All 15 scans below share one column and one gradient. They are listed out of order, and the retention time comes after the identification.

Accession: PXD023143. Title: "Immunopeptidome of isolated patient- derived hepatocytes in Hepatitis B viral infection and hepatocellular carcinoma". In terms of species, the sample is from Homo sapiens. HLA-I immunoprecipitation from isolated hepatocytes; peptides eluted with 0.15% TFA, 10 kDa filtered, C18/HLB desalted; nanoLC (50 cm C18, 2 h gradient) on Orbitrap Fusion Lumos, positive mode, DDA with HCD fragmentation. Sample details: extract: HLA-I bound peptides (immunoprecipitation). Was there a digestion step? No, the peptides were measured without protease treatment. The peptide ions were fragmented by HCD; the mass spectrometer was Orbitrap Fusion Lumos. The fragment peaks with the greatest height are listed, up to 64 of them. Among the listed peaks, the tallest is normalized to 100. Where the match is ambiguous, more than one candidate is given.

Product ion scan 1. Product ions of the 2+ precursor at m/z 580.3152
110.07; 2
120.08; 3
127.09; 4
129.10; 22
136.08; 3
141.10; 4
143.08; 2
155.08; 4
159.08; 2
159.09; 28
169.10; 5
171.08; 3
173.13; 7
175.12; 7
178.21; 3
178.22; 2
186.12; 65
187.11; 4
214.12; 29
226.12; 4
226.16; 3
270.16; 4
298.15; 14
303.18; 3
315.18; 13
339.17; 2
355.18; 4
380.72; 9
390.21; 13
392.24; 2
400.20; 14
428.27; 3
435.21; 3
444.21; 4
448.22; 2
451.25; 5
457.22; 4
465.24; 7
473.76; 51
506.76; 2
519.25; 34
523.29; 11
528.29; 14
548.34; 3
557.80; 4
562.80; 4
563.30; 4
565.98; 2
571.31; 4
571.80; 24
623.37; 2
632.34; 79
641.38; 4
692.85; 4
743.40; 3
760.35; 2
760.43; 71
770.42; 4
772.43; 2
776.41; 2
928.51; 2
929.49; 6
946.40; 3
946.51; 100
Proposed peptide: NVWKIESQR, near certain
Marked peaks: y1 (175.12), y2 (303.18), y3 (390.21), y4 (519.25), y5 (632.34), y6 (760.43), y6++ (380.72), y7 (946.51), y7++ (473.76), y8++ (523.29), b2 (214.12), b3 (400.20), b5 (641.38), b6 (770.42), y6-NH3 (743.40), y7-H2O (928.51), y7-NH3 (929.49), y7-NH3++ (465.24), b5-H2O (623.37), a2 (186.12), precursor-H2O++ (571.31), precursor-NH3++ (571.80), internal-WK (315.18), internal-WKI (428.27), imm. W (159.09)
RT: 41.1 min

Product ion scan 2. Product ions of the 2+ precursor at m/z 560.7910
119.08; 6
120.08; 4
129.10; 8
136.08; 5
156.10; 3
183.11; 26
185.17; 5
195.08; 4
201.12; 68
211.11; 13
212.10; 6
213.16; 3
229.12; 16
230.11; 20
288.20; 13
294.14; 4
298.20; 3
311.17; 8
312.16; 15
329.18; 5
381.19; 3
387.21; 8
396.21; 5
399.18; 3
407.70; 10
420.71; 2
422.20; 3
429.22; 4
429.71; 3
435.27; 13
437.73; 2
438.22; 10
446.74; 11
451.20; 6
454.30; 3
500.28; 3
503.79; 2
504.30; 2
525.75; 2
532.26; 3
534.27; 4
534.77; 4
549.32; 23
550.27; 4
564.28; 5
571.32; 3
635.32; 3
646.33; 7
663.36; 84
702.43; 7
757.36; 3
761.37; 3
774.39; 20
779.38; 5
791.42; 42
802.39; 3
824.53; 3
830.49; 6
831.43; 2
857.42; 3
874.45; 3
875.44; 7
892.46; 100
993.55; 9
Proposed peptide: EVTQNNFRL, near certain
Marked peaks: y2 (288.20), y3 (435.27), y4 (549.32), y5 (663.36), y6 (791.42), y6++ (396.21), y7 (892.46), y7++ (446.74), b2 (229.12), y5-NH3 (646.33), y6-NH3 (774.39), y7-H2O (874.45), y7-NH3 (875.44), y7-H2O++ (437.73), y7-NH3++ (438.22), b2-H2O (211.11), b3-H2O (312.16), a2 (201.12), internal-TQ-H2O (212.10), internal-TQ (230.11), internal-VTQ-H2O (311.17), internal-VTQ (329.18), imm. F (120.08)
RT: 54.7 min

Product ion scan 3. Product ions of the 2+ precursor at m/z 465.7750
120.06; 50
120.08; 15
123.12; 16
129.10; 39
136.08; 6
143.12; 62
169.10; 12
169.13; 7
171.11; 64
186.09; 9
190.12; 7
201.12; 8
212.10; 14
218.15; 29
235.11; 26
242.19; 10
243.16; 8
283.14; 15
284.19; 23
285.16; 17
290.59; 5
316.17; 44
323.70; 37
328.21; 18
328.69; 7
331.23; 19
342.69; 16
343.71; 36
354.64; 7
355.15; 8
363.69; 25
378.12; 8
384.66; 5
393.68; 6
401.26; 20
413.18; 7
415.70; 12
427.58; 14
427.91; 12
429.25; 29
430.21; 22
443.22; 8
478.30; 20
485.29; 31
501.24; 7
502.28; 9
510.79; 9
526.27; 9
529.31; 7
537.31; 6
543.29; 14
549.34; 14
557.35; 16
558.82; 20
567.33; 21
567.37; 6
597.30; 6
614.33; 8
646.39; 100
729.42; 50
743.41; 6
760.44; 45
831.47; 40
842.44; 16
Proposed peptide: VANPAFLKA, near certain
Marked peaks: y2 (218.15), y3 (331.23), y4 (478.30), y5 (549.34), y6 (646.39), y6++ (323.70), y7 (760.44), y8 (831.47), b2 (171.11), b3 (285.16), y2-NH3 (201.12), y7-NH3 (743.41), a2 (143.12), internal-ANP (283.14), internal-PAF (316.17), internal-PAFL (429.25), internal-NPAF (430.21), internal-PAFLK (557.35), imm. F (120.08)
RT: 52.5 min

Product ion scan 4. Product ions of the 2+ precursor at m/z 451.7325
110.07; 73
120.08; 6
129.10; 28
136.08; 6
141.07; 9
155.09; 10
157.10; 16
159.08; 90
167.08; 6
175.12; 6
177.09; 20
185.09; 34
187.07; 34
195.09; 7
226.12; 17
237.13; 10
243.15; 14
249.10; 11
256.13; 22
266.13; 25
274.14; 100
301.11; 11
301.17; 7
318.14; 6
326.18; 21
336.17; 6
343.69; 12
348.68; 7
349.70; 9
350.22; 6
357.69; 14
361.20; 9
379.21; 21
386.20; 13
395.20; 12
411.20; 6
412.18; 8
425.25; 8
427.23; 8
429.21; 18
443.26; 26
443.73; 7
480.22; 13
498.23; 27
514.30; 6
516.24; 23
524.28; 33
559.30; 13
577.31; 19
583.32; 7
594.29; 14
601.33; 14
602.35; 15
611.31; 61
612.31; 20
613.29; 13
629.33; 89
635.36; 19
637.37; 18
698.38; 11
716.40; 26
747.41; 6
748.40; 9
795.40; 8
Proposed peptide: DANKSLPSA, near certain
Marked peaks: y2 (177.09), y3 (274.14), y6 (602.35), y7 (716.40), b2 (187.07), b3 (301.11), b4 (429.21), b5 (516.24), b6 (629.33), y3-H2O (256.13), y7-H2O (698.38), y7-H2O++ (349.70), b4-H2O (411.20), b4-NH3 (412.18), b5-H2O (498.23), b6-H2O (611.31), b8-H2O (795.40), a2 (159.08), a6 (601.33), internal-PS-CO (157.10), internal-PS-H2O (167.08), internal-PS (185.09), internal-NK (243.15), internal-NKSL (443.26)
RT: 31.9 min

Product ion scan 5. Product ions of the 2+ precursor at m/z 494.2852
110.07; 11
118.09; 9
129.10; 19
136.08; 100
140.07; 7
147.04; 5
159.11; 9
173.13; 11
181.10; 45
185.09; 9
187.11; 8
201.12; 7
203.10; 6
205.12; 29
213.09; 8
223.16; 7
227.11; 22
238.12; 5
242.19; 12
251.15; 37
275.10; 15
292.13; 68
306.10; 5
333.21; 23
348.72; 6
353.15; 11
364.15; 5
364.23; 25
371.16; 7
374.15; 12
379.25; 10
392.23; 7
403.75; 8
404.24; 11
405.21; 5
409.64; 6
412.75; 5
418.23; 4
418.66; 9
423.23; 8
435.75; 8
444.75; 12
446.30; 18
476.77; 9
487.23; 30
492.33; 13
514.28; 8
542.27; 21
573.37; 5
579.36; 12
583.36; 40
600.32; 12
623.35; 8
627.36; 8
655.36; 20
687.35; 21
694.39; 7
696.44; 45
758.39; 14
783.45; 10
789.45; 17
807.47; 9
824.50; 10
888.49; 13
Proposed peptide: YQIHLKSV, near certain
Marked peaks: y1 (118.09), y2 (205.12), y3 (333.21), y4 (446.30), y5 (583.36), y6 (696.44), y6++ (348.72), y7 (824.50), y7++ (412.75), b2 (292.13), b3 (405.21), b4 (542.27), b5 (655.36), b6 (783.45), b6++ (392.23), b7++ (435.75), y2-H2O (187.11), y7-NH3 (807.47), y7-H2O++ (403.75), y7-NH3++ (404.24), b2-NH3 (275.10), a4 (514.28), a5 (627.36), internal-IH-CO (223.16), internal-LK (242.19), internal-IH (251.15), internal-IHL (364.23), internal-HLK (379.25), internal-IHLK (492.33), imm. H (110.07), imm. Y (136.08)
RT: 44.8 min

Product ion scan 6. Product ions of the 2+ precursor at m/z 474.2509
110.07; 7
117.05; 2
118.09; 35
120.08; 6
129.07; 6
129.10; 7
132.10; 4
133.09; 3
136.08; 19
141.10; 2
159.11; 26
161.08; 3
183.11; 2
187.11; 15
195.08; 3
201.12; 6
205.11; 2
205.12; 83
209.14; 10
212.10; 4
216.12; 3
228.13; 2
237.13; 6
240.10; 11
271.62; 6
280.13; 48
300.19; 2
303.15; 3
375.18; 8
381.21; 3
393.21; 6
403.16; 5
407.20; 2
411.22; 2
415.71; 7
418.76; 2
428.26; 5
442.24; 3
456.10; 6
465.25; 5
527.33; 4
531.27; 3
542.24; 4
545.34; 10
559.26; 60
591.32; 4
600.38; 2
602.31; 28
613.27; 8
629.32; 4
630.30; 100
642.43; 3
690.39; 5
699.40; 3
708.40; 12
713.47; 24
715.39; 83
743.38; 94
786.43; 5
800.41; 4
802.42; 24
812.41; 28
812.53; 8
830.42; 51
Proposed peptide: (pyro)-QQYRALSV, near certain
Marked peaks: y1 (118.09), y2 (205.12), y5 (545.34), y6 (708.40), b2 (240.10), b3 (403.16), b4 (559.26), b4++ (280.13), b5 (630.30), b6 (743.38), b7 (830.42), b7++ (415.71), y2-H2O (187.11), y3-H2O (300.19), y5-H2O (527.33), y6-H2O (690.39), b4-NH3 (542.24), b4-NH3++ (271.62), b5-NH3 (613.27), b7-H2O (812.41), b7-NH3++ (407.20), a2 (212.10), a4 (531.27), a5 (602.31), a6 (715.39), a7 (802.42), precursor-H2O++ (465.25), internal-LS-H2O (183.11), internal-LS (201.12), internal-RALS (428.26), imm. Y (136.08)
RT: 59.6 min

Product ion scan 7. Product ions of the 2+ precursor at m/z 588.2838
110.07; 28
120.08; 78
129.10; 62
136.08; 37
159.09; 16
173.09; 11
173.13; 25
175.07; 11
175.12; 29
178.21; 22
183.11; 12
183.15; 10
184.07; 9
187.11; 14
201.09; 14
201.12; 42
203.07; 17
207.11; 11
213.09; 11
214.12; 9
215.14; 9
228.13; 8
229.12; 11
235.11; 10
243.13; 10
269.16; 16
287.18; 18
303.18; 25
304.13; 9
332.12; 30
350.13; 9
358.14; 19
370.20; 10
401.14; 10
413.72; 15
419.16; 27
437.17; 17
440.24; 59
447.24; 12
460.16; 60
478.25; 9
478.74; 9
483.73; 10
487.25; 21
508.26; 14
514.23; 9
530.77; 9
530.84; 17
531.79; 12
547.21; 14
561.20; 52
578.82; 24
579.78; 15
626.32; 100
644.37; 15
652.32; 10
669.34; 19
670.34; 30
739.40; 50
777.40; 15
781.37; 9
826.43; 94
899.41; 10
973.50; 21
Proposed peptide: DSFSLWHQR, near certain
Marked peaks: y1 (175.12), y2 (303.18), y3 (440.24), y4 (626.32), y5 (739.40), y5++ (370.20), y6 (826.43), y6++ (413.72), y7 (973.50), y7++ (487.25), y8++ (530.77), b2 (203.07), b3 (350.13), b4 (437.17), y7-H2O++ (478.25), y7-NH3++ (478.74), b3-H2O (332.12), b4-H2O (419.16), a2 (175.07), internal-SL-CO (173.13), internal-SL-H2O (183.11), internal-SL (201.12), internal-SF-CO (207.11), internal-SF (235.11), imm. H (110.07), imm. F (120.08), imm. W (159.09)
RT: 57.2 min

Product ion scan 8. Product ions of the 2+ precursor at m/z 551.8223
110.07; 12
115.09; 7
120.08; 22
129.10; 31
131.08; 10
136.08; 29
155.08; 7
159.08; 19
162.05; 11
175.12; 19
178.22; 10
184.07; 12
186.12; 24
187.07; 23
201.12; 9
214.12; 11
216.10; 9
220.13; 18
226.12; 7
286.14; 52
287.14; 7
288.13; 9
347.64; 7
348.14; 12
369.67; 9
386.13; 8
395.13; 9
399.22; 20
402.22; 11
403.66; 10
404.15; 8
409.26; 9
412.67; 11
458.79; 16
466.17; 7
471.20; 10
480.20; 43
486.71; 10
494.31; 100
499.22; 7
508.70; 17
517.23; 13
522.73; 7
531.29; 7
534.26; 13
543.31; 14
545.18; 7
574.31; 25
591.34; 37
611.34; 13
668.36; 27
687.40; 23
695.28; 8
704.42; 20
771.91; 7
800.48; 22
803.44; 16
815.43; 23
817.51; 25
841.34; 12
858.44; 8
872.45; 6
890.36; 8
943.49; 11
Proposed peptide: DAVIIPRYR, near certain
Marked peaks: y1 (175.12), y4 (591.34), y5 (704.42), y6 (817.51), y6++ (409.26), y7++ (458.79), y8++ (494.31), b2 (187.07), b3 (286.14), b4 (399.22), y4-NH3 (574.31), y5-NH3 (687.40), y6-NH3 (800.48), a2 (159.08), precursor-NH3++ (543.31), imm. Y (136.08)
RT: 49.5 min

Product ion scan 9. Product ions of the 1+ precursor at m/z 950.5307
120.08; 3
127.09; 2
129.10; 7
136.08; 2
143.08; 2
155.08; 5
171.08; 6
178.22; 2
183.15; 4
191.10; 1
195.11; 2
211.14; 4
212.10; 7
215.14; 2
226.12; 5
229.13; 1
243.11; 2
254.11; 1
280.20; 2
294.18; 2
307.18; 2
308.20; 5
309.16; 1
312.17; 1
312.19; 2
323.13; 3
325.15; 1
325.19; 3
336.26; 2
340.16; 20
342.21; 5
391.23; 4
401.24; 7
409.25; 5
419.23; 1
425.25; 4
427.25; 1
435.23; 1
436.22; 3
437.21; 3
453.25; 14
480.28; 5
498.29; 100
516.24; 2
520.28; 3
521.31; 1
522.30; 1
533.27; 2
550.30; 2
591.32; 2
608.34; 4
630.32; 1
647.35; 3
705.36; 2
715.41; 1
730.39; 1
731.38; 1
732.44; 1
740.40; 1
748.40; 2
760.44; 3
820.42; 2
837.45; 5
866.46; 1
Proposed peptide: IPNQPPLTA, near certain
Marked peaks: y2 (191.10), y4 (401.24), y5 (498.29), y7 (740.40), y8 (837.45), b2 (211.14), b3 (325.19), b4 (453.25), b5 (550.30), b6 (647.35), b7 (760.44), y5-H2O (480.28), y6-H2O (608.34), y8-NH3 (820.42), b4-H2O (435.23), b4-NH3 (436.22), b5-NH3 (533.27), b6-NH3 (630.32), a2 (183.15), a4 (425.25), a5 (522.30), a7 (732.44), internal-PP (195.11), internal-PN (212.10), internal-LT (215.14), internal-QP (226.12), internal-NQ (243.11), internal-PLT-H2O (294.18), internal-PPL (308.20), internal-PLT (312.19), internal-PNQ (340.16), internal-PPLT (409.25), internal-PNQP (437.21)
RT: 53.5 min

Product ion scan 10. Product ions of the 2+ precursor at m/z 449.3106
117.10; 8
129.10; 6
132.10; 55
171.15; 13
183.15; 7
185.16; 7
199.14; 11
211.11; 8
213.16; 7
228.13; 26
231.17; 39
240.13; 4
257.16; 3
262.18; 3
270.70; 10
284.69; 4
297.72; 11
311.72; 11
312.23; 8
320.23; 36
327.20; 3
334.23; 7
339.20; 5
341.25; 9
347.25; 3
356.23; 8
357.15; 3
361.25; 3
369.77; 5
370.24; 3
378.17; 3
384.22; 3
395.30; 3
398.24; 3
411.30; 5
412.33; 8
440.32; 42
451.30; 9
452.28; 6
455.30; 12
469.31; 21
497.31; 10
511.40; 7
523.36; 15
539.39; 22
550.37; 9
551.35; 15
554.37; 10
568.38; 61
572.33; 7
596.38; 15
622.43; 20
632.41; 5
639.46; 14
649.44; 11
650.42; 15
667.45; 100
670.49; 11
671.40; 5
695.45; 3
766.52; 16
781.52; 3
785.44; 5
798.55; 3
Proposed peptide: VQKLVVVI, near certain
Marked peaks: y1 (132.10), y2 (231.17), y6 (670.49), y7 (798.55), b2 (228.13), b3 (356.23), b4 (469.31), b5 (568.38), b5++ (284.69), b6 (667.45), b6++ (334.23), b7 (766.52), y2-H2O (213.16), y3-H2O (312.23), y4-H2O (411.30), y7-NH3 (781.52), b2-NH3 (211.11), b3-NH3 (339.20), b4-H2O (451.30), b4-NH3 (452.28), b5-H2O (550.37), b5-NH3 (551.35), b6-H2O (649.44), b6-NH3 (650.42), a6 (639.46), internal-VV-CO (171.15), internal-VV (199.14), internal-QK (257.16), internal-KLV (341.25), internal-QKL (370.24), internal-KLVV (440.32)
RT: 67.2 min

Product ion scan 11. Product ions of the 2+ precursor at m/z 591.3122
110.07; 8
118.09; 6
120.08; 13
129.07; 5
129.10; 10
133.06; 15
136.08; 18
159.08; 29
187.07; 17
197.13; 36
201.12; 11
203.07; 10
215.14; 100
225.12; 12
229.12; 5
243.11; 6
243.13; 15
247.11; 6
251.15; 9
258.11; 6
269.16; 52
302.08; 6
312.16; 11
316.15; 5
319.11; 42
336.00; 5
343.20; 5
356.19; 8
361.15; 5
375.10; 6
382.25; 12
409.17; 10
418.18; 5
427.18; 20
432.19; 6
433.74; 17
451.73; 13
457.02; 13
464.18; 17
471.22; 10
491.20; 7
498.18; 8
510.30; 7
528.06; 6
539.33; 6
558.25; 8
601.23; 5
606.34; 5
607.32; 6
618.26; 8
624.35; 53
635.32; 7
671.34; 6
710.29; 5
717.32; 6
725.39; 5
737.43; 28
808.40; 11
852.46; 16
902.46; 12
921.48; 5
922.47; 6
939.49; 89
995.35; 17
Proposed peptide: EISDINQIHL, near certain
Marked peaks: y2 (269.16), y3 (382.25), y4 (510.30), y5 (624.35), y6 (737.43), y7 (852.46), y8 (939.49), b2 (243.13), y2-H2O (251.15), y5-NH3 (607.32), y8-H2O (921.48), b2-H2O (225.12), b3-H2O (312.16), b4-H2O (427.18), a2 (215.14), internal-IS (201.12), internal-SD (203.07), internal-DI (229.12), internal-NQ (243.11), internal-ISD (316.15), internal-INQ (356.19), internal-DINQ (471.22), imm. H (110.07)
RT: 66.6 min

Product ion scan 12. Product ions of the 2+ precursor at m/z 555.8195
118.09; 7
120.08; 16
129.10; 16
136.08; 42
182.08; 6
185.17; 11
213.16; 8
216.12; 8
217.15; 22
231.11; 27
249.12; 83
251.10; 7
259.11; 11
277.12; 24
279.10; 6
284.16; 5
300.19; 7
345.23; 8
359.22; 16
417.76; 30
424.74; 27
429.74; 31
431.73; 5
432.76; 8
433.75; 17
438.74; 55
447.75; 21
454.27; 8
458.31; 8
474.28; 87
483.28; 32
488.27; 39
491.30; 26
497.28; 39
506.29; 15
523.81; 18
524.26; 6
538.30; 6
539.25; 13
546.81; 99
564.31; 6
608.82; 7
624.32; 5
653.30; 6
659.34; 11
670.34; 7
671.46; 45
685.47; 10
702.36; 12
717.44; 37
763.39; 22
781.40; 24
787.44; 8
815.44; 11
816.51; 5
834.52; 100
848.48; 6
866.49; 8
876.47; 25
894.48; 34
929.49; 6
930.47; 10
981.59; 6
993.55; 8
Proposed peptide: EFYGRKLVV, near certain
Marked peaks: y1 (118.09), y2 (217.15), y6 (671.46), y7 (834.52), y7++ (417.76), y8 (981.59), y8++ (491.30), b2 (277.12), b5 (653.30), b6 (781.40), b7 (894.48), b7++ (447.75), b8 (993.55), b8++ (497.28), b2-H2O (259.11), b6-H2O (763.39), b7-H2O (876.47), b7-H2O++ (438.74), b8-H2O++ (488.27), a2 (249.12), a7 (866.49), precursor-H2O++ (546.81), internal-LV-CO (185.17), internal-LV (213.16), internal-FYGR (524.26), imm. F (120.08), imm. Y (136.08)
RT: 51.8 min

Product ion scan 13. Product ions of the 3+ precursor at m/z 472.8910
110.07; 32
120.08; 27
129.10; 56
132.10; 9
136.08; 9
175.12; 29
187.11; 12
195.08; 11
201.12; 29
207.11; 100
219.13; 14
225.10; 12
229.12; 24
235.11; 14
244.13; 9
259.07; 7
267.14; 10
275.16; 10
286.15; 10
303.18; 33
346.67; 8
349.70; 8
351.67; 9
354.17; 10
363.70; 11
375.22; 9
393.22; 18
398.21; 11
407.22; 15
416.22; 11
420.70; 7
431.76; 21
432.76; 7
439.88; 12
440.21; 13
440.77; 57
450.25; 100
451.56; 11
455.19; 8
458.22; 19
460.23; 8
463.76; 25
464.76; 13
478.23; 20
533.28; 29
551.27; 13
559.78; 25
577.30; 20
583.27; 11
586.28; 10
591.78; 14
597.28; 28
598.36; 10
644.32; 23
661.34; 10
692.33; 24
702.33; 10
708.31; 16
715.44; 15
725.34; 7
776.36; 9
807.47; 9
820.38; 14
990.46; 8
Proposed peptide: SFKDVDQM(ox)FQR, near certain
Marked peaks: y1 (175.12), y2 (303.18), y3 (450.25), y4 (597.28), y5 (725.34), y9++ (591.78), b2 (235.11), b4 (478.23), b5 (577.30), b6 (692.33), b6++ (346.67), b7 (820.38), y2-NH3 (286.15), y4-CH4SO (533.28), y5-CH4SO (661.34), y5-NH3 (708.31), y6-CH4SO (776.36), y8-CH4SO (990.46), y9-CH4SO++ (559.78), y9-NH3++ (583.27), a2 (207.11), precursor-CH4SO+++ (451.56), internal-KD (244.13), internal-KDVD (458.22), imm. F (120.08)
RT: 43.9 min

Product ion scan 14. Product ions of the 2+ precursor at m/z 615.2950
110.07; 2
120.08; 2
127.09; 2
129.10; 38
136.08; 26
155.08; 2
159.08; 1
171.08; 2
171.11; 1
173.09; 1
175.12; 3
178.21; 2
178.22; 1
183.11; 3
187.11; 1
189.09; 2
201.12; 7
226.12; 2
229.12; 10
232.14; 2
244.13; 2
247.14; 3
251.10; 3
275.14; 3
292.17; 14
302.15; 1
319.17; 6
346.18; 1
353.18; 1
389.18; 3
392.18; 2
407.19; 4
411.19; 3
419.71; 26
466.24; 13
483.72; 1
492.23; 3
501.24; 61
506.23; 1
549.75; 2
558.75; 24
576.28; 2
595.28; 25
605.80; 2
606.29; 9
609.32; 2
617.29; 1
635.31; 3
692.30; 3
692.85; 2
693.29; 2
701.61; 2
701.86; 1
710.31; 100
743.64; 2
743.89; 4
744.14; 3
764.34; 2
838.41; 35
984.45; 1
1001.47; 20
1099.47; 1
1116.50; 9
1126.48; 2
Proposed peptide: LDYKDEFSGR, near certain
Marked peaks: y1 (175.12), y2 (232.14), y3 (319.17), y4 (466.24), y5 (595.28), y6 (710.31), y7 (838.41), y7++ (419.71), y8 (1001.47), y8++ (501.24), y9 (1116.50), y9++ (558.75), b2 (229.12), b3 (392.18), b5 (635.31), b6 (764.34), y3-NH3 (302.15), y6-H2O (692.30), y6-NH3 (693.29), y7-NH3++ (411.19), y8-H2O++ (492.23), y9-NH3 (1099.47), y9-H2O++ (549.75), b5-H2O (617.29), a2 (201.12), precursor-H2O++ (606.29), internal-KD (244.13), internal-YK (292.17), internal-DYK (407.19), imm. F (120.08), imm. Y (136.08)
RT: 44.0 min

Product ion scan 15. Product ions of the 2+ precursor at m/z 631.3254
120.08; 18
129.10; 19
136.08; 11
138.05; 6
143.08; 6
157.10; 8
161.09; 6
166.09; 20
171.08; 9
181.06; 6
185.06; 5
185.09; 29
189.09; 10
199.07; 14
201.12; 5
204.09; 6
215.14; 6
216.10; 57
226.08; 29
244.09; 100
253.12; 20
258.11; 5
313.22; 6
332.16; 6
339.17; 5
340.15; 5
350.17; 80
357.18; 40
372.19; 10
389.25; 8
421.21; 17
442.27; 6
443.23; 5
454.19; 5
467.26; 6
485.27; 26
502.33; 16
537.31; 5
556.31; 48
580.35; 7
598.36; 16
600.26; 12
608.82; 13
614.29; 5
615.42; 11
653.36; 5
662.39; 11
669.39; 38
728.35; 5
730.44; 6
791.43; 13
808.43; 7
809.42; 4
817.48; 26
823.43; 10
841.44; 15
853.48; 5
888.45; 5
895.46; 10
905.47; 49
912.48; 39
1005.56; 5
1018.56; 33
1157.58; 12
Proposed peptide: NEINEKIAPSF, near certain
Marked peaks: y1 (166.09), y2 (253.12), y3 (350.17), y4 (421.21), y6 (662.39), y7 (791.43), y8 (905.47), y9 (1018.56), b2 (244.09), b3 (357.18), b5 (600.26), b6 (728.35), b7 (841.44), b8 (912.48), y3-H2O (332.16), y8-NH3 (888.45), b2-H2O (226.08), b3-H2O (339.17), b3-NH3 (340.15), b4-NH3 (454.19), b7-H2O (823.43), b8-NH3 (895.46), a2 (216.10), internal-PS-CO (157.10), internal-PS (185.09), internal-KIA (313.22), internal-NEK (372.19), internal-EKIA (442.27), internal-INEK (485.27), imm. F (120.08)
RT: 58.0 min